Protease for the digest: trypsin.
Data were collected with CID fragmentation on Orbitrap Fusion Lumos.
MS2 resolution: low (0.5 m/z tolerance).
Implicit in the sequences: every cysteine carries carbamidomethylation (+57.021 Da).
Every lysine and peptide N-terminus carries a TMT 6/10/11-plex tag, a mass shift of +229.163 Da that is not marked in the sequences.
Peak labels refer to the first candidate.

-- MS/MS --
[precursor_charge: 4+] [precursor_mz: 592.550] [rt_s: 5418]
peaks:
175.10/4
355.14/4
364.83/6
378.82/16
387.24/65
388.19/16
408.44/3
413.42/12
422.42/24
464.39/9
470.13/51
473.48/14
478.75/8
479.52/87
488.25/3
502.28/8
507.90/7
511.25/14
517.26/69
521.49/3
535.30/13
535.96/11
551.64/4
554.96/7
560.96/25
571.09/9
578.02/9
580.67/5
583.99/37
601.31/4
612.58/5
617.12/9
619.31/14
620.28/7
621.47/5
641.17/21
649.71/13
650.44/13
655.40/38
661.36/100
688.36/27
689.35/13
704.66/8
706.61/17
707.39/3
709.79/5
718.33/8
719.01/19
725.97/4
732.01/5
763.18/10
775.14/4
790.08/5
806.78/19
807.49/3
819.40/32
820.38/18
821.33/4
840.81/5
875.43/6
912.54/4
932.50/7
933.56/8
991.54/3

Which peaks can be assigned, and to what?
b17+++ 661.36, b12+++ 479.52, b13+++ 517.26, y3 387.24, y16+++ 583.99, y7 819.40, y6 688.36, b14+++ 560.96, b6++ 422.42, y15++ 806.78, y7 isotope 820.38, y13++ 706.61, y3 isotope 388.19, b5++ 378.82, b4 619.31, y12++ or b11++ 649.71, y6 isotope 689.35, b8++ or y9++ 535.30, y14++ 763.18, b9++ 571.09, b7++ 478.75, b16++ 933.56, y4 502.28, b12++ 718.33, y8 932.50, b4 isotope 620.28, b13++ 775.14, y1 175.10, b3 488.25

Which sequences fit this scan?
SNGMHSLIATGHLMSVDPDR
Confidence: confident
Could also be: none